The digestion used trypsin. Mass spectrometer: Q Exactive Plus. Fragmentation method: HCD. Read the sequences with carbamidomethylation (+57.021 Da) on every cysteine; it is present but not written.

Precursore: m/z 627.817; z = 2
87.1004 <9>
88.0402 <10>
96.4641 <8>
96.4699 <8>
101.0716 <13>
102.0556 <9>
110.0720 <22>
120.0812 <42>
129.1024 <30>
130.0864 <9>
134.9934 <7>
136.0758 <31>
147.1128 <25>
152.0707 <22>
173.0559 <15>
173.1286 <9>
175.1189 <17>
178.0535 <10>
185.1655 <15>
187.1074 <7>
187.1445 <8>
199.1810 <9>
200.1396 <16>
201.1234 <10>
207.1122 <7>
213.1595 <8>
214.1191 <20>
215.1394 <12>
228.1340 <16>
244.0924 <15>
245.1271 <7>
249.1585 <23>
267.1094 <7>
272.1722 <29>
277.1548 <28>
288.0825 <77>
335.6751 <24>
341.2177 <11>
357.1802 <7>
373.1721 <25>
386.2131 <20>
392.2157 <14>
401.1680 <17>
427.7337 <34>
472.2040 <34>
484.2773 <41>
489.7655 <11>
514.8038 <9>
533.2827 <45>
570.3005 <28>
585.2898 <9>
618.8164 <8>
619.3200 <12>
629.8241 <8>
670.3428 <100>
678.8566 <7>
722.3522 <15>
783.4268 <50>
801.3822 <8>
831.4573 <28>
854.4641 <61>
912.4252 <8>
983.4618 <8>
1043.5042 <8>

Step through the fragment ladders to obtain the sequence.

A precursor at m/z 627.817 with charge 2+ means a neutral mass of 1253.619 Da.

y series | from C-terminus | start H2O + H+ (19.018):
y1 175.1189: +156.1011 = R
y2 272.1722: +97.0533 = P
y3 386.2131: +114.0409 = N
y4 533.2827: +147.0696 = F
y5 670.3428: +137.0601 = H
y6 783.4268: +113.0840 = L/I
y7 854.4641: +71.0373 = A
Delta (MH+ - last y): 400.16 = a stretch of undetermined residues

We read the b series from the N-terminus, starting from a proton (1.007):
b2 173.0559: +172.0486 = possibly D + G (order not shown)
b3 288.0825: +115.0266 = D
b4 401.1680: +113.0855 = L/I
b5 472.2040: +71.0360 = A
b6 585.2898: +113.0858 = L/I
b7 722.3522: +137.0624 = H
b9 983.4618: +261.1096 = possibly F + N (order not shown)
MH+ - H2O - last b ion: 253.15 = possibly P + R (order not shown)

These steps get as far as <172.0486>DLALHFNPR, leaving the gaps open. L stands for leucine or isoleucine, which have the same mass.

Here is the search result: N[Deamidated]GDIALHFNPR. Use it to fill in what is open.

Gap 172.0486 -> N[Deamidated]G (172.048)
Whole peptide: calculated 1253.615 Da, measured 1253.619.

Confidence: 0.99
Annotated peaks:
ion	m/z
a1	88.0402
Imm-H	110.0720
Imm-F	120.0812
b2	173.0559
y1	175.1189
y2	272.1722
b3	288.0825
y5++	335.6751
internal GDIA	357.1802
a4	373.1721
y3	386.2131
y6++	392.2157
b4	401.1680
y7++	427.7337
b5	472.2040
y8++	484.2773
y4	533.2827
y10++	570.3005
b6	585.2898
parent-H2O++	618.8164
parent-H2O++ M+1	619.3200
y5	670.3428
b7	722.3522
y6	783.4268
y7	854.4641
b9	983.4618